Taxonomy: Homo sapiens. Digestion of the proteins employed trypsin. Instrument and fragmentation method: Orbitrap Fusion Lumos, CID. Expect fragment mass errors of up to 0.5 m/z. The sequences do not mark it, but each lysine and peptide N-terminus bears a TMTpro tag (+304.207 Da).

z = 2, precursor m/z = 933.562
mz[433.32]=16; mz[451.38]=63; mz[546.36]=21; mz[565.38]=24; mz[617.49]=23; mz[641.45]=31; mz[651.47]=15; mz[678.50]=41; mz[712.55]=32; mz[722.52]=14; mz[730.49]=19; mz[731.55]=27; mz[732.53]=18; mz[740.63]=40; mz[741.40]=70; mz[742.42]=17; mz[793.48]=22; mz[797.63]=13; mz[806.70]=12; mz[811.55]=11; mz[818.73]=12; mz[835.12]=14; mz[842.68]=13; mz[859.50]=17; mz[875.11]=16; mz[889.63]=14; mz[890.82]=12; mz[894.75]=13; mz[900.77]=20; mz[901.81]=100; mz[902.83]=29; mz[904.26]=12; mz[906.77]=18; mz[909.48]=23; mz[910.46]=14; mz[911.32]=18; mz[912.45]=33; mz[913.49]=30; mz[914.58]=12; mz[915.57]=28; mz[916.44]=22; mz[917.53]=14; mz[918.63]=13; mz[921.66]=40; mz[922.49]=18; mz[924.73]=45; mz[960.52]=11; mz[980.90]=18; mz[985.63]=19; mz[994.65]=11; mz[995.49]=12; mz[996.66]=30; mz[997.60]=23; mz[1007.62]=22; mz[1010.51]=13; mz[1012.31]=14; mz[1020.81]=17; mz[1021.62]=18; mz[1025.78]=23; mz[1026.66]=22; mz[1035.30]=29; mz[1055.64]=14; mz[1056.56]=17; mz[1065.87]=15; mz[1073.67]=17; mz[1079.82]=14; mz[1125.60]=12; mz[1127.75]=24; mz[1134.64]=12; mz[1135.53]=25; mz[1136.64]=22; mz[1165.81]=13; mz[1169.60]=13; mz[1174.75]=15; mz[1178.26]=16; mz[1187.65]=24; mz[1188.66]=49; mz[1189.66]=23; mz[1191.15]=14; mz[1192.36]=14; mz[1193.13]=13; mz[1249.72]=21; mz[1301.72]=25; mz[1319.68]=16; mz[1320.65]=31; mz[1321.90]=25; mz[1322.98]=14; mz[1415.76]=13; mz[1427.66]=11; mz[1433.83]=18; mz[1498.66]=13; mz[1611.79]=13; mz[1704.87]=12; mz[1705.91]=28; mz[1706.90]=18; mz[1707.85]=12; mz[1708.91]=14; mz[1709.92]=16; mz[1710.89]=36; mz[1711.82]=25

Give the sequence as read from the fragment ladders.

Taking the precursor at m/z 933.562 with its charge of 2+, we get a neutral mass of 1865.109 Da.

Take water plus a proton (19.018) as the start and read the y series from the C-terminus:
y1 451.38: +432.36 = K(+304.21)
y2 565.38: +114.00 = N
y3 678.50: +113.12 = L/I
y4 793.48: +114.98 = D
y6 1007.62: +214.14 = tentatively D + V, or L/I + T, order unknown
y8 1249.72: +242.10 = tentatively E + L/I, or N + Q, order unknown
y9 1320.65: +70.93 = A
y10 1433.83: +113.18 = L/I
Interval from the last y ion to the full peptide (MH+): 432.29 = Q with the terminal +304.21

b series | from N-terminus | start H+ (1.007):
b2 546.36: +545.35 = tentatively L/I + Q, after taking off the terminal +304.21, order unknown
b3 617.49: +71.13 = A
b4 730.49: +113.00 = L/I
b5 859.50: +129.01 = E
b6 960.52: +101.02 = T
b7 1073.67: +113.15 = L/I
b8 1188.66: +114.99 = D
b9 1301.72: +113.06 = L/I
b10 1415.76: +114.04 = N
The gap from the last b ion to the whole peptide (MH+, less water) is 432.35, which corresponds to K(+304.21)

The sequence assigned to this spectrum is QLALETIDINK, and its computed mass is 1865.112 Da. These steps cannot tell L from I.

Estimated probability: 99%
Peak labels: {"y1": 451.38, "y2": 565.38, "y3": 678.50, "y4": 793.48, "y6": 1007.62, "y8": 1249.72, "y9": 1320.65, "y10": 1433.83, "b2": 546.36, "b3": 617.49, "b4": 730.49, "b5": 859.50, "b6": 960.52, "b7": 1073.67, "b8": 1188.66, "b9": 1301.72, "b10": 1415.76, "b4-H2O": 712.55, "b7-H2O": 1055.64, "b7-NH3": 1056.56, "b1 or y1-H2O": 433.32, "parent-H2O++": 924.73, "b8 iso1": 1189.66}